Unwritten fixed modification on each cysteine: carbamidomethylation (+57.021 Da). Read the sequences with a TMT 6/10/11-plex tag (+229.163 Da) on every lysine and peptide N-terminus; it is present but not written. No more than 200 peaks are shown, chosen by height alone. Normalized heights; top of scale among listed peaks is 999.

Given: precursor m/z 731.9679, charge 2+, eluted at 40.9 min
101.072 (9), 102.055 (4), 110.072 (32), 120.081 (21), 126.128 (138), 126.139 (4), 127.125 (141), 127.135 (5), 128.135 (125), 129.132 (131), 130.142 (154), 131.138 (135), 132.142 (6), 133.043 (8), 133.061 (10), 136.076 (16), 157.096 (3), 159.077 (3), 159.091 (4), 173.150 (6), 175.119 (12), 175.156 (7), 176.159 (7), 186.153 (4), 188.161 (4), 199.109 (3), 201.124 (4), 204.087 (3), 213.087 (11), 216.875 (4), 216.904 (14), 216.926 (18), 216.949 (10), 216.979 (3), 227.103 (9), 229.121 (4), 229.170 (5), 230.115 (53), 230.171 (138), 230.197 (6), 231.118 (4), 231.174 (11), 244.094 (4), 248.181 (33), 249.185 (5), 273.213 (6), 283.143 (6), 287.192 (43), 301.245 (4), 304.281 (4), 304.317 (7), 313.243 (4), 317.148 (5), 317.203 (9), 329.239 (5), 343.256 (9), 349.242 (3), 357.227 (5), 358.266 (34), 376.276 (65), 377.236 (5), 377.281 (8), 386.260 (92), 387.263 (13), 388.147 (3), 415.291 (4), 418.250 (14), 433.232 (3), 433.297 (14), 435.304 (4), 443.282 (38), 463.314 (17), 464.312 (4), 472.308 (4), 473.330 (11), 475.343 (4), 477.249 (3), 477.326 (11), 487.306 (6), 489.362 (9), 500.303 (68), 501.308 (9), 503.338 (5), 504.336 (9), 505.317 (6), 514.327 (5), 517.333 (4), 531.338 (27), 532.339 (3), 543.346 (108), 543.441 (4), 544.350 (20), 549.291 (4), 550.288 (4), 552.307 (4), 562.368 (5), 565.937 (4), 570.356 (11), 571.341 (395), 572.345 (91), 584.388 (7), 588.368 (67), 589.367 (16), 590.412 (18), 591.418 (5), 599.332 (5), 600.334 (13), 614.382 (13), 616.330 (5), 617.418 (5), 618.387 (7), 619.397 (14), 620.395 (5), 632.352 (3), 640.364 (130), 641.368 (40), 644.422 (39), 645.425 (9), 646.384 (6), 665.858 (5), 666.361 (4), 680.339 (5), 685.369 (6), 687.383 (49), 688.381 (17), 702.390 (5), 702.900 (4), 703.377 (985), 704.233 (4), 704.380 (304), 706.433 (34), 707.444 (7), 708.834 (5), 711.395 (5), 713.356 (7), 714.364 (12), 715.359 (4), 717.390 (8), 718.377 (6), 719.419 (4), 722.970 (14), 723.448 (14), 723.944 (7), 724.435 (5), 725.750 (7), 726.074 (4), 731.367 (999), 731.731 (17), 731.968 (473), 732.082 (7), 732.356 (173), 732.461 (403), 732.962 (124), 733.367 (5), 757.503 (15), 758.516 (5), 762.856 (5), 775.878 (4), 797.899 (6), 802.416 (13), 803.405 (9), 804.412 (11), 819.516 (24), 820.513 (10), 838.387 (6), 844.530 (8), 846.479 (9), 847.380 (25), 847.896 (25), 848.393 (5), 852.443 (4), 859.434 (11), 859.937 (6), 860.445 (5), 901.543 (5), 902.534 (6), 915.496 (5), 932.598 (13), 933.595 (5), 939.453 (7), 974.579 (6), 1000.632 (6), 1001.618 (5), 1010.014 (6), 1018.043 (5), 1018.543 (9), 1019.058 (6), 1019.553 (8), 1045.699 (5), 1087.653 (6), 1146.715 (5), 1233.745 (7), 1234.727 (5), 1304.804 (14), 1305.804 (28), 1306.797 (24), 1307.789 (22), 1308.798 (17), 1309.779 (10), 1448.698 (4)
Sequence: STLIISGVSK (confidence 90%)
Modified residues: only the fixed ones; Formula: C60[13C]8H121N13[15N]2O19; Theoretical neutral mass: 1461.9172 Da; Share of listed intensity explained: 26%; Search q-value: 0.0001; Protein match: C2CD2-like (C2cd2l, F7EUW3); Residues: 534-543; Organism: Rattus norvegicus
Peak labels:
126.128: reporter
127.125: reporter
127.135: reporter
128.135: reporter
129.132: reporter
130.142: reporter
131.138: reporter
132.142: reporter 13C
230.171: tag ion
231.174: tag ion 13C
317.203: b1+
358.266: y1-H2O+
376.276: y1+
377.281: y1+ 13C
418.250: b2+
463.314: y2+
464.312: y2+ 13C
503.338: a3+
531.338: b3+
532.339: b3+ 13C
562.368: y3+
619.397: y4+
620.395: y4+ 13C
644.422: b4+
645.425: b4+ 13C
706.433: y5+
722.970: p-H2O++
723.448: p-NH3++
723.944: p-NH3++ 13C
731.968: p++
757.503: b5+
819.516: y6+
820.513: y6+ 13C
844.530: b6+
901.543: b7+
932.598: y7+
933.595: y7+ 13C
1000.632: b8+
1045.699: y8+
1087.653: b9+
1146.715: y9+

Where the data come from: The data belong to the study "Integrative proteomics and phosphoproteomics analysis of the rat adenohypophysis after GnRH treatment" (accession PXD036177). Taxon: Rattus norvegicus. Experimental condition: material: adenohypophysis; multiplexed conditions: negative control and GnRH (gonadorelin) treated. The proteins underwent trypsin digestion. Mass spectrometer: Q Exactive HF. Fragmentation method: HCD.